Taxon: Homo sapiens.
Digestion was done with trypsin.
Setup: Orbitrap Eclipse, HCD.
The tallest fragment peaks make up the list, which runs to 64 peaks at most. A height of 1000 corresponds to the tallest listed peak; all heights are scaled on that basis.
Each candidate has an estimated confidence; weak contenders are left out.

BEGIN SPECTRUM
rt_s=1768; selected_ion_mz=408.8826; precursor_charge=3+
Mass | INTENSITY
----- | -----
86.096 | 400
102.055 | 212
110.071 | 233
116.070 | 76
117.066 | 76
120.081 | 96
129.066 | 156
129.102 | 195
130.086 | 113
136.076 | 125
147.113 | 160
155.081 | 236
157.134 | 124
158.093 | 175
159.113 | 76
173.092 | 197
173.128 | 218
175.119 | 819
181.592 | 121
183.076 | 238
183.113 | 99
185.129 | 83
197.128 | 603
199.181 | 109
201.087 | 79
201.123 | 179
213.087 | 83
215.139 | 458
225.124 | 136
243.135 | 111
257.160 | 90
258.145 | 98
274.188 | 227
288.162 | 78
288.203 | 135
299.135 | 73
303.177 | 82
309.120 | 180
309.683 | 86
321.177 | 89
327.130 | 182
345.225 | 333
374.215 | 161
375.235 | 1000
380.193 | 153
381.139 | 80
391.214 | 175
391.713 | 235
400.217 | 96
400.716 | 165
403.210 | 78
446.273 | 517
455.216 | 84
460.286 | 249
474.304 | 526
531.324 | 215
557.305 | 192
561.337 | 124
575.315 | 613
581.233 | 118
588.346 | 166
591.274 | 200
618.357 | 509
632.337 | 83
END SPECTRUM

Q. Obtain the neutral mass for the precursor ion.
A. From (m/z − 1.00728) × 3 we get 1223.626 Da.

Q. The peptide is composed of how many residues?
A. It has 11 residues.

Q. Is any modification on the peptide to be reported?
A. Yes, as follows: cyclisation to pyroglutamate on the N-terminus.

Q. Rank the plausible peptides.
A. [Gln->pyro-Glu]-QVNPQNSVTVR
Confidence: confident
Also possible: none found

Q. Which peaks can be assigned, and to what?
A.
ion	m/z
y1+	175.119
y2+	274.188
y3+	375.235
y4+	474.304
y5+	561.337
y10++	557.305
y1-NH3+	158.093
y2-NH3+	257.160
a2+	183.113
precursor-NH3+++	403.210

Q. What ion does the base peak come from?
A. m/z 375.235 is y3+: the last 3 residues (TVR), charge 1+.